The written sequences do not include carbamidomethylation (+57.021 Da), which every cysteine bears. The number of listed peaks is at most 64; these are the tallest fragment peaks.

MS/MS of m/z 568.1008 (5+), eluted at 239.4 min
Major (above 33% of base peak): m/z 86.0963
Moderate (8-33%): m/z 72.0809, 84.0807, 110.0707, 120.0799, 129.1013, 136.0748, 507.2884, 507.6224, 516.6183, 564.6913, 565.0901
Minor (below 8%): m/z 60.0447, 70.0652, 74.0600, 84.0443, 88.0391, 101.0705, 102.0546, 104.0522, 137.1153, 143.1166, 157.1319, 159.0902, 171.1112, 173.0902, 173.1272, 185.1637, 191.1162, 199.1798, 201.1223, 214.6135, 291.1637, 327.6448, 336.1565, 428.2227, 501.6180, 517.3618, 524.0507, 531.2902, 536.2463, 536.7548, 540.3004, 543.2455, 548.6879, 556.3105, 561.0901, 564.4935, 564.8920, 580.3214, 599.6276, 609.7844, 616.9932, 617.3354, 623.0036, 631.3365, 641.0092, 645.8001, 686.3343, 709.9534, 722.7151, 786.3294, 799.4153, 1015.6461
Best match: (+42.01)-GSLKEELLKAIWHAFTALDQDHSGK
Confidence: 0.99
Runners-up: none
PTMs: acetylation on the N-terminus; Elemental formula: C128H198N34O39; Share of listed intensity explained: 63%; Bond coverage: 14 of 24; Protein match: Switch-associated protein 70 (SWAP70, Q9UH65); Protein positions: 2-26; Organism: Homo sapiens; Stretches of unproven order: G1-E6, L8-K9, I11-H13, A17-L18, S23-G24
Peak annotations:
imm. S	60.0447
y1 2+	74.0600
imm. E-H2O	84.0443
imm. K-NH3	84.0807
imm. L/I	86.0963
imm. D	88.0391
imm. Q	101.0705
imm. E	102.0546
imm. H	110.0707
imm. F	120.0799
y1-H2O	129.1013
imm. W	159.0902
TA internal	173.0902
SL-CO internal	173.1272
SL internal	201.1223
y4 2+	214.6135
y3	291.1637
y6-NH3 2+	327.6448
y6 2+	336.1565
y4	428.2227
b13 3+	516.6183
y10 2+	536.2463
b14 3+	540.3004
y5	543.2455
b10 2+	556.3105
precursor-H2O 5+	564.4935
precursor-NH3 5+	564.6913
precursor-NH3 5+ 13C	564.8920
precursor-NH3 5+ 13C2	565.0901
y16 3+	599.6276
y11 2+	609.7844
b16 3+	623.0036
b6	686.3343
b19 3+	722.7151
y7	786.3294
b7	799.4153

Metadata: Organism of origin: Homo sapiens. The sample: strain: U2OS; material: cells; method: SILAC labelling, Q Exactive. The protein sample was treated with trypsin for digestion. Fragmented by HCD.